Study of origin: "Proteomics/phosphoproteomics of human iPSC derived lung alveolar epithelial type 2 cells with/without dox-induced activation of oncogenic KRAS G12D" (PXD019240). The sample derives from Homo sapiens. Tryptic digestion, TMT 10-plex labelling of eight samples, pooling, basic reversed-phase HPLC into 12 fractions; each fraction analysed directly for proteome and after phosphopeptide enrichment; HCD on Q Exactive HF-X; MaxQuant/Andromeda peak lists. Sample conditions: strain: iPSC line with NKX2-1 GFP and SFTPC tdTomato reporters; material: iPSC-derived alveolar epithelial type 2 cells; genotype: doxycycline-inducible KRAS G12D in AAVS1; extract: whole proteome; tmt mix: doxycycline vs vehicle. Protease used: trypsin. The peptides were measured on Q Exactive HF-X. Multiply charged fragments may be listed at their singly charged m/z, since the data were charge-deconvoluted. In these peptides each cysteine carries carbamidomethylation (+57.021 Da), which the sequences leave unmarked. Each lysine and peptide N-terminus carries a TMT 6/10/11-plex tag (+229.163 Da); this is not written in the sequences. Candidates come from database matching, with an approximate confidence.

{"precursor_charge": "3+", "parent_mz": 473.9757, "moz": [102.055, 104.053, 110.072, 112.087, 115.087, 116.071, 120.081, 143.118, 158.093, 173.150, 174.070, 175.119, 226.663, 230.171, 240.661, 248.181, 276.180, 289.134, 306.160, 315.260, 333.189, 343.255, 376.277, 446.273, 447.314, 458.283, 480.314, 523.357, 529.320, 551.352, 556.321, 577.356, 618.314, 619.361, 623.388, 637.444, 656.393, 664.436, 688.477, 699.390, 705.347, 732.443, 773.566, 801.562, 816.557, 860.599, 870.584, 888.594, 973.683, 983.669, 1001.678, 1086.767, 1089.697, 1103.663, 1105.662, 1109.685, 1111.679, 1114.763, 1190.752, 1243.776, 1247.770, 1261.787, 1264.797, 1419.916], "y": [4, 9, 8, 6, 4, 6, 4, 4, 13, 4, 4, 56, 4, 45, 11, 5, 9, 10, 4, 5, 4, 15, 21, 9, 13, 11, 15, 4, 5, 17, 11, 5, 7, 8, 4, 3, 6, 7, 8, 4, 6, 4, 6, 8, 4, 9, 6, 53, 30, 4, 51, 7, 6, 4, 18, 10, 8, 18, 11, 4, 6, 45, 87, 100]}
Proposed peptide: TKLSLIMR (confidence 99%)
Formula: C58[13C]8H120N14[15N]2O15S
Calculated monoisotopic mass: 1418.9049 Da
Error: +0.3 ppm
Intensity explained: 51%
Backbone bonds with an ion: 7 of 7
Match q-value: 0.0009
Source protein: Fragile X messenger ribonucleoprotein 1 (FMR1, Q06787)
Residues: 194-201
Measured neutral mass: 1418.905 Da
Stretches of unproven order: none
Matched peaks: 104.053 -> M immonium | 112.087 -> R-NH3 immonium | 158.093 -> y1-NH3 | 175.119 -> y1 | 230.171 -> intact tag | 289.134 -> y2-NH3 | 306.160 -> y2 | 619.361 -> y5 | 688.477 -> b2 | 732.443 -> y6 | 773.566 -> a3 | 801.562 -> b3 | 860.599 -> a4 | 870.584 -> b4-H2O | 888.594 -> b4 | 973.683 -> a5 | 983.669 -> b5-H2O | 1001.678 -> b5 | 1086.767 -> a6 | 1089.697 -> y7 | 1114.763 -> b6 | 1419.916 -> precursor